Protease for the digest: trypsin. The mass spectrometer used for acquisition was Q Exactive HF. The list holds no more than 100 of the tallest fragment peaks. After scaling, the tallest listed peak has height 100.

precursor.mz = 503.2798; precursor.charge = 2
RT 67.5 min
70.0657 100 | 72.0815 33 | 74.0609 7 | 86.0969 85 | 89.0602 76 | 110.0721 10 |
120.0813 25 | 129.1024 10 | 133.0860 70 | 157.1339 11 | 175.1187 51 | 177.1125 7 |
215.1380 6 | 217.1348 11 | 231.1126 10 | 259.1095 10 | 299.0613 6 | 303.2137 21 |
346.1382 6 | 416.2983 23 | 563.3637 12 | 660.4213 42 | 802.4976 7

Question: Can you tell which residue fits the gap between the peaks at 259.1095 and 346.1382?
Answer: A gap of 87.0287 fits serine (S), residue mass 87.0320.

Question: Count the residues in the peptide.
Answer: The peptide has 8 residues.

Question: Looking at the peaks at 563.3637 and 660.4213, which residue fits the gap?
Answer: Between the peaks lies a gap of 97.0576, matching proline (P), for which the residue mass is 97.0528.

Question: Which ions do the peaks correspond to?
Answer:
- 70.0657: imm P
- 86.0969: imm L/I
- 120.0813: imm F
- 175.1187: y1
- 231.1126: a2
- 259.1095: b2
- 303.2137: y2
- 346.1382: b3
- 416.2983: y3
- 563.3637: y4
- 660.4213: y5

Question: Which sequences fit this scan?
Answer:
  (pyro)-QFSPFLKR 0.99

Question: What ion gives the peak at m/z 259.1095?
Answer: m/z 259.1095 = b2; the first 2 residues (QF), charge 1+.

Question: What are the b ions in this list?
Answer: b2 and b3.

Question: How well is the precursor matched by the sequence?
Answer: Taking 503.2795 as the calculated m/z, the error equals +0.7 ppm.